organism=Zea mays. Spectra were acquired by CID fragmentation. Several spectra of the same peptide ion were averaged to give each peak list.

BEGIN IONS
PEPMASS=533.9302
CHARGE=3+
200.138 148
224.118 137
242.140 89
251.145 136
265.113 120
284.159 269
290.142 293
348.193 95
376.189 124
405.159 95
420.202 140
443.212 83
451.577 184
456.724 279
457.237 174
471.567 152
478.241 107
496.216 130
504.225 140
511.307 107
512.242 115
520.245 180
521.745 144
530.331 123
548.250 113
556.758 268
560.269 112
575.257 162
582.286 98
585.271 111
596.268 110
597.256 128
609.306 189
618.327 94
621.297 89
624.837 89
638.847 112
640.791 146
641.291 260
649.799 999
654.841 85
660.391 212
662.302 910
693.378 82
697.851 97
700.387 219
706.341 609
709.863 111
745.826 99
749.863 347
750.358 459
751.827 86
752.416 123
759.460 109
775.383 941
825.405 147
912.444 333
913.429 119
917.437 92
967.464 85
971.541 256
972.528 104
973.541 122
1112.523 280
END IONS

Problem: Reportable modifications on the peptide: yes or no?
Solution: No, nothing to report.

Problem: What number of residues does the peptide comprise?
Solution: 14 residues.

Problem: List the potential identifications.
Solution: TSLWAEHLGTVDDR
Est. probability: 99%
Other contenders: none found

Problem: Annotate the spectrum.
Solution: y2 290.14; y3 405.16; y4 504.23; y6 662.30; y7 775.38; y8 912.44; y8(2+) 456.72; y10 1112.52; y10(2+) 556.76; y11(2+) 649.80; y12(2+) 706.34; y13(2+) 749.86; y9-H2O(2+) 512.24; y10-NH3(2+) 548.25; y11-H2O(2+) 640.79; y11-NH3(2+) 641.29; b3-H2O 284.16; internal-HL 251.15; y13(2+) M+1 750.36

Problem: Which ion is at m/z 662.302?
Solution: The peak at m/z 662.302 belongs to y6, i.e. the last 6 residues (GTVDDR), charge 1+.

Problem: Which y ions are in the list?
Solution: y2, y3, y4, y6, y7, y8, y10, y11, y12 and y13.